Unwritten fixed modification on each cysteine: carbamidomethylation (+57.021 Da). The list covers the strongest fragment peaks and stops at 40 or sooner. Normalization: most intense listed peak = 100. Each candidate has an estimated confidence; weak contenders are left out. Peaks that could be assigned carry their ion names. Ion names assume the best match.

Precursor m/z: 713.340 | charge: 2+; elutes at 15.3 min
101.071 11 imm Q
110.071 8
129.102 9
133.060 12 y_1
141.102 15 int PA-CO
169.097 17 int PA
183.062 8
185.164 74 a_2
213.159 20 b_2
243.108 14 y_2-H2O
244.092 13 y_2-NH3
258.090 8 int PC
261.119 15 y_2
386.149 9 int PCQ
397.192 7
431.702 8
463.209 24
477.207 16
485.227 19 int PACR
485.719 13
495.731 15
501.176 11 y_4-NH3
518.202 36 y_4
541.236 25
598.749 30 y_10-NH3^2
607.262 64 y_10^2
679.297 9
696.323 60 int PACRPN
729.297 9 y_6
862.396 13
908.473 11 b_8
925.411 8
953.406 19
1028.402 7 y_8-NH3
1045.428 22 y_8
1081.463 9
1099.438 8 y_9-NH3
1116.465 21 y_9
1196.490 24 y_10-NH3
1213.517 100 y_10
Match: VLPACRPNPCQN
Match probability: 0.99
Mods: only the fixed ones
Molecular formula: C58H96N20O18S2
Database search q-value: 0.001
Peptide ends: one end was not made by the enzyme

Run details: Organism of origin: Mus musculus. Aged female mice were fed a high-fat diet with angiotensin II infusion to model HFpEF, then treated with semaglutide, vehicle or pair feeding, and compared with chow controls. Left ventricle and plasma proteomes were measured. Sample details: material: blood plasma. The peptides result from digestion with trypsin. Fragment ions were generated by HCD.